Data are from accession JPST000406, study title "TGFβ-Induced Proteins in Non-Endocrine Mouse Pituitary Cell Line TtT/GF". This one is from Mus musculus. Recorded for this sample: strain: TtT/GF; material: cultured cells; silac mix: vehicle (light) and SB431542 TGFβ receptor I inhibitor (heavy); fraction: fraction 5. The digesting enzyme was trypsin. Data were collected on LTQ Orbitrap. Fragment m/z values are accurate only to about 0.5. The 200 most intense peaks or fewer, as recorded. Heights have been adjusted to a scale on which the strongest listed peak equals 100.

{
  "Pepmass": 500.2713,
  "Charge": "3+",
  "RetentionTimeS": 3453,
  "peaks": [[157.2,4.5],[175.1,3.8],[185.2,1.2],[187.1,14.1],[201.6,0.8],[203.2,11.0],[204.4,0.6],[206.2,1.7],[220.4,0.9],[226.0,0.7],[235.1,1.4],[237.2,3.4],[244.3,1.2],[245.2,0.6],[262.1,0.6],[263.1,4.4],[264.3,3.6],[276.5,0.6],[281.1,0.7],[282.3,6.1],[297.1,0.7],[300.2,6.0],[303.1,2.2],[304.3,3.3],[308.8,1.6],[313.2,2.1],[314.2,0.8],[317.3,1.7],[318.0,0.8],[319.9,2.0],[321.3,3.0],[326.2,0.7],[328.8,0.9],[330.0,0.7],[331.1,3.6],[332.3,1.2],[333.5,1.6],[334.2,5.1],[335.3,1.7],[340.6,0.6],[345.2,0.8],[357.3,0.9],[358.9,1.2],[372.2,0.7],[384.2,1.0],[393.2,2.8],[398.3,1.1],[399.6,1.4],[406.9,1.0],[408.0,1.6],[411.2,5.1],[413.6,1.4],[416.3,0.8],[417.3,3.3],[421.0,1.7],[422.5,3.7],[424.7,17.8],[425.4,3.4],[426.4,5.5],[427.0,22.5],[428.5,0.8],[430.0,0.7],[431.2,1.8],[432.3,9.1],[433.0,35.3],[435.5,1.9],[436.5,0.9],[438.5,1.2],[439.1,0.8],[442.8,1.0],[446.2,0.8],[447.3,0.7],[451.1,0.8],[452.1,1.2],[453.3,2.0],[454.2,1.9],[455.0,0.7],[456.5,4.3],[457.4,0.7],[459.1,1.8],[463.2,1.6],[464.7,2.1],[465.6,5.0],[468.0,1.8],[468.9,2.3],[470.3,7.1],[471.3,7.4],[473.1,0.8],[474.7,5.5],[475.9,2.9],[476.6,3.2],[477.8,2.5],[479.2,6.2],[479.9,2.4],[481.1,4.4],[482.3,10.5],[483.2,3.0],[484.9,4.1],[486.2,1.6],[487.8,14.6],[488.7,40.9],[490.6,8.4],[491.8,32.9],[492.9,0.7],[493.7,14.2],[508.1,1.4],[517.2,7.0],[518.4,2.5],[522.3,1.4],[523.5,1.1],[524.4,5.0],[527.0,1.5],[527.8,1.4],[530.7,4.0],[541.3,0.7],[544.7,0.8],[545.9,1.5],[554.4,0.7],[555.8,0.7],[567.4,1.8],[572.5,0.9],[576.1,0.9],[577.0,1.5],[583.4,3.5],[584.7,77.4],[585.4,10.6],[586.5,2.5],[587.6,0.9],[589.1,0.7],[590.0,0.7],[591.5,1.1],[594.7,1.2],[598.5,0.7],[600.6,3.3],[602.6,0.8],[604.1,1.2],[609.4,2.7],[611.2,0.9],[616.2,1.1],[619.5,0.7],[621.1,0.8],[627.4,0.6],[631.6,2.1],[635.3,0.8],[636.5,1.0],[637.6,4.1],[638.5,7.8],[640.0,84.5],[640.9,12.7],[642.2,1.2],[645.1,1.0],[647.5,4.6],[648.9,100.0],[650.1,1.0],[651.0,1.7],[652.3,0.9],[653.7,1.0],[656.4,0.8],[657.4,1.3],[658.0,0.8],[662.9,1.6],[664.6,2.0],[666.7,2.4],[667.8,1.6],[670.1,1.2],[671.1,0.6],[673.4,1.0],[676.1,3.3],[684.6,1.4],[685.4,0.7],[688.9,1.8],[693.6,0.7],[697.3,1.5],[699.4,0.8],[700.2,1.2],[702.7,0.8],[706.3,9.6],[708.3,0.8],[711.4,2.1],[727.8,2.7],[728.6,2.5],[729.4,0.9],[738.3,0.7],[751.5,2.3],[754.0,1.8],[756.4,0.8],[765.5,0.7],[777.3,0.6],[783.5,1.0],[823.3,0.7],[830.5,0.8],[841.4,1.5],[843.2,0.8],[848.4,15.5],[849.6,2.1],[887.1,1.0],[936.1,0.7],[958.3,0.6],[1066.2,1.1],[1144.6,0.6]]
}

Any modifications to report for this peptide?
Yes. The peptide carries the following: a heavy SILAC label on K5 and a heavy SILAC label on K12.

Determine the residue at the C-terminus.
Lysine, K.

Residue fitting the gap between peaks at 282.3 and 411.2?
Peak-to-peak difference 128.9; matches glutamate (E), residue mass 129.0.

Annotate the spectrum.
282.3 y2, 411.2 y3, 524.4 y4, 638.5 y5, 751.5 y6, 848.4 y7, 424.7 y7++, 491.8 y8++, 584.7 y9++, 648.9 y10++, 433.0 y10+++, 706.3 y11++, 203.2 b2, 331.1 b3, 517.2 b4, 488.7 b8++, 609.4 b10++, 640.0 y10-H2O++, 313.2 b3-H2O, 175.1 a2, 849.6 y7 isotope

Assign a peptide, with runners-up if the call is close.
SDQWK(+6)PLNLEEK(+6), 99%

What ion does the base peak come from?
The signal at m/z 648.9 is annotated y10++: the last 10 residues (QWKPLNLEEK), charge 2+.